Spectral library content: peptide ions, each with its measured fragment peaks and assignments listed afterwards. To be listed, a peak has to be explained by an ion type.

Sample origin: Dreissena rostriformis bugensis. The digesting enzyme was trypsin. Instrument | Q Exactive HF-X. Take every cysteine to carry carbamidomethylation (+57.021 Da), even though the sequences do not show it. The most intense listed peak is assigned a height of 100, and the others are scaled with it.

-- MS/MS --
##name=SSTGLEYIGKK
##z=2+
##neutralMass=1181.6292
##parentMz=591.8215
No.,Peak m/z,Abundance,Annotation
1,102.055,16,imm(E)
2,129.102,100,y1-H2O
3,130.086,20,y1-NH3
4,136.076,40,imm(Y)
5,147.076,22,a2
6,147.113,46,y1
7,159.076,12,int TG
8,175.072,19,b2
9,186.124,18,int GK
10,258.110,15,b3-H2O
11,315.130,10,b4-H2O
12,332.229,23,y3
13,445.313,13,y4
14,495.783,13,y9-H2O^2+
15,504.792,10,y9^2+
16,608.376,20,y5
17,737.418,33,y6
18,850.500,14,y7
19,907.529,42,y8
20,1008.568,14,y9
Certainty: confident

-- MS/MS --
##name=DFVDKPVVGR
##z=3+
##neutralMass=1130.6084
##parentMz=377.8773
No.,Peak m/z,Abundance,Annotation
1,120.081,72,imm(F)
2,169.134,7,int PV-CO
3,175.119,26,y1
4,197.128,7,int PV
5,232.140,8,y2
6,235.108,77,a2
7,244.129,12,int DK
8,263.103,6,b2
9,264.169,7,y5^2+
10,328.216,7,y6^2+
11,331.210,17,y3
12,430.276,10,y4
13,527.330,100,y5
Certainty: confident

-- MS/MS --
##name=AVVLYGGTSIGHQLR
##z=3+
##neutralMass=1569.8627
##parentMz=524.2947
No.,Peak m/z,Abundance,Annotation
1,110.072,15,imm(H)
2,136.076,86,imm(Y)
3,143.118,100,a2
4,171.113,91,b2
5,173.128,25,int SI-CO
6,175.119,33,y1
7,185.165,45,int VL-CO
8,193.097,19,int YG-CO
9,201.123,14,int SI
10,213.159,23,int VL
11,221.091,12,int YG
12,242.149,10,int QL
13,270.181,38,b3
14,288.203,11,y2
15,416.262,15,y3
16,504.271,14,y10-H2O^2+
17,513.278,32,y10^2+
18,553.323,20,y4
19,594.810,38,y11^2+
20,610.342,84,y5
21,723.426,30,y6
22,810.458,34,y7
23,968.523,15,y9
24,1025.547,63,y10
25,1188.607,19,y11
Certainty: confident